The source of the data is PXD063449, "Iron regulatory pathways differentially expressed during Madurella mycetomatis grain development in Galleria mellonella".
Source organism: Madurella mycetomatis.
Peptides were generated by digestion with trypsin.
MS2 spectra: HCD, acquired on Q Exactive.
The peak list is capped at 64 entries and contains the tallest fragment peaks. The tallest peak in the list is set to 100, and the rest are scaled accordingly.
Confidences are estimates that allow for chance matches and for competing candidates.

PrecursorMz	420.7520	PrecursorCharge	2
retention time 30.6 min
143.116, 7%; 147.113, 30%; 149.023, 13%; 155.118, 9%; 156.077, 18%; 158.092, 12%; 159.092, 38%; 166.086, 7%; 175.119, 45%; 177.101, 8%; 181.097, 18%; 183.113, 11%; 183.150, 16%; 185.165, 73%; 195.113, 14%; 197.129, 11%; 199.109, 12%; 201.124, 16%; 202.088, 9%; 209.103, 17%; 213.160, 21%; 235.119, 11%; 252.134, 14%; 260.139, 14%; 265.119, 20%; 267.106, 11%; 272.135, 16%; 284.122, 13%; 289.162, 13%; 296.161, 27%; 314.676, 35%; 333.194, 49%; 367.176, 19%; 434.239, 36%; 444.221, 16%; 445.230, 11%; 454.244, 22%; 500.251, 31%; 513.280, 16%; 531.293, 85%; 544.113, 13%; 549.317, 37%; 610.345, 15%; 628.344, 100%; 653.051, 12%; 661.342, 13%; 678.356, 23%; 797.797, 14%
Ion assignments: 147.113 -> y1; 333.194 -> y2; 434.239 -> y3; 531.293 -> y4; 628.344 -> y5; 314.676 -> y5^2; 213.160 -> b2; 513.280 -> y4-H2O; 185.165 -> a2; 181.097 -> internal PT-H2O; 195.113 -> internal PP; 199.109 -> internal PT; 296.161 -> internal PPT; 159.092 -> immonium W
ID: VLPPTWK (0.98)
Mass error: -1.3 ppm
Intensity explained: 51%
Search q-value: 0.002
Source protein: Small ribosomal subunit protein uS15 N-terminal domain-containing protein (MMYC01_206488, A0A175W3M8)
Protein positions: 134-140
Protein's organism: Madurella mycetomatis
Observed mass: 839.489 Da
Termini: one end was not made by the enzyme